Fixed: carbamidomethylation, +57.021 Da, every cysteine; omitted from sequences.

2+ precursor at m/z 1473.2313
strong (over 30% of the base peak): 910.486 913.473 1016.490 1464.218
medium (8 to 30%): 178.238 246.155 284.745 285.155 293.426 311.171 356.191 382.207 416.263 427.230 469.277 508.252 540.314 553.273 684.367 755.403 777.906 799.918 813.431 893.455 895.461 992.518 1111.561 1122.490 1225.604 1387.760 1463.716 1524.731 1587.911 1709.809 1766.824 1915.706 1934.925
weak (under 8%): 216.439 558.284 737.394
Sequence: AAAAAALSGAGTPPAGGGAGGGGAGGGGSPPGGWAVAR as its M+1 isotope
Certainty: strong, 90%
Alternative assignments: none
PTMs: none
Elemental formula: C124H194N42O42
Calculated monoisotopic mass: 2943.4336 Da
Explained intensity: 78%
Order not shown by the fragments: S8-G9, G11-T12, P14-A15, G17-A19, G20-A24, G27-S29, P31-W34, A35-V36, A37-R38
What each peak is:
246.155	y2
285.155	b4
356.191	b5
416.263	y4
427.230	b6
540.314	b7
684.367	b9
737.394	b10-H2O
755.403	b10
813.431	y8
893.455	y9-NH3
895.461	b12-H2O
910.486	y9
913.473	b12
992.518	b13-H2O
1016.490	y26^2
1111.561	y12
1225.604	y14
1463.716	p-H2O^2
1464.218	p-NH3^2
1524.731	y19
1709.809	y22
1766.824	y23
1934.925	y25

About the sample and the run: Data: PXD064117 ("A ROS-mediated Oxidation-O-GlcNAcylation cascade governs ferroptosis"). Organism of origin: Homo sapiens. Sample conditions: material: immunoprecipitated FOXK2 protein; extract: FOXK2 immunoprecipitation, S-Trap digest. Peptides were produced with trypsin as the protease. Spectra from Orbitrap Fusion Lumos, fragmentation method HCD.